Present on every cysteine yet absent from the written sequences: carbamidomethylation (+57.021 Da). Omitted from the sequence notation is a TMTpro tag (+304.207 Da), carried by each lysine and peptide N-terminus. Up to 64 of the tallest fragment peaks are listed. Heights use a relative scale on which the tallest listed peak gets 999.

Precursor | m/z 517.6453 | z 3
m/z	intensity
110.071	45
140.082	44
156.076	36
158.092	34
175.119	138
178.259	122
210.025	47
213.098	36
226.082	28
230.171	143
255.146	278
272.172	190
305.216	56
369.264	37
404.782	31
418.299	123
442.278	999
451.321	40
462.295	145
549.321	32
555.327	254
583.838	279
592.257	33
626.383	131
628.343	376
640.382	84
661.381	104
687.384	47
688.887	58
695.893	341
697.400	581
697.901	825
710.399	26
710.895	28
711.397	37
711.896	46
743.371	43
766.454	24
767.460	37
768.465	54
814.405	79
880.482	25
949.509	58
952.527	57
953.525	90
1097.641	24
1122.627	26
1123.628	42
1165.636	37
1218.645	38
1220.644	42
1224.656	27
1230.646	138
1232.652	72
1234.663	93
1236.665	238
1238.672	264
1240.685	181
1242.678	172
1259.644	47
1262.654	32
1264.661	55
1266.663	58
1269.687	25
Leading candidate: KADADGIPR [very strong]
Modified residues: only the fixed ones
Molecular formula: C55[13C]14H117N15[15N]4O20
Theoretical neutral mass: 1549.9073 Da
Matched intensity: 38%
Cleavages seen: 7 of 8
Protein: Mitochondrial translation release factor in rescue (Mtrfr, Q80VP5)
Location: 172-180
Taxon: Mus musculus
Fragment assignments:
110.071	45	unknown
140.082	44	unknown
156.076	36	unknown
158.092	34	y1-NH3
175.119	138	y1
178.259	122	unknown
210.025	47	unknown
213.098	36	unknown
226.082	28	unknown
230.171	143	unknown
255.146	278	y2-NH3
272.172	190	y2
305.216	56	cleaved tag
369.264	37	b1++
404.782	31	b2++
418.299	123	unknown
442.278	999	y4
451.321	40	unknown
462.295	145	b3++
549.321	32	unknown
555.327	254	b5++
583.838	279	b6++
592.257	33	unknown
626.383	131	unknown
628.343	376	y6
640.382	84	b7++
661.381	104	unknown
687.384	47	unknown
688.887	58	unknown
695.893	341	unknown
697.400	581	unknown
697.901	825	unknown
710.399	26	unknown
710.895	28	unknown
711.397	37	unknown
711.896	46	unknown
743.371	43	y7
766.454	24	unknown
767.460	37	unknown
768.465	54	unknown
814.405	79	y8
880.482	25	unknown
949.509	58	unknown
952.527	57	unknown
953.525	90	unknown
1097.641	24	unknown
1122.627	26	unknown
1123.628	42	unknown
1165.636	37	unknown
1218.645	38	unknown
1220.644	42	unknown
1224.656	27	unknown
1230.646	138	unknown
1232.652	72	unknown
1234.663	93	unknown
1236.665	238	unknown
1238.672	264	unknown
1240.685	181	unknown
1242.678	172	unknown
1259.644	47	unknown
1262.654	32	unknown
1264.661	55	unknown
1266.663	58	unknown
1269.687	25	unknown

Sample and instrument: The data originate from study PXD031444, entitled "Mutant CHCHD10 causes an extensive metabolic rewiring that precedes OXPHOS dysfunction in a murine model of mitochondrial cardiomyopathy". Sample from Mus musculus. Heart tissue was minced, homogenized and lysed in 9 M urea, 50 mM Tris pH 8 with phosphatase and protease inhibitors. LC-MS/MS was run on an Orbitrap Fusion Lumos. The proteins underwent trypsin digestion. Mass spectrometer: Orbitrap Fusion Lumos. Fragmentation method: HCD.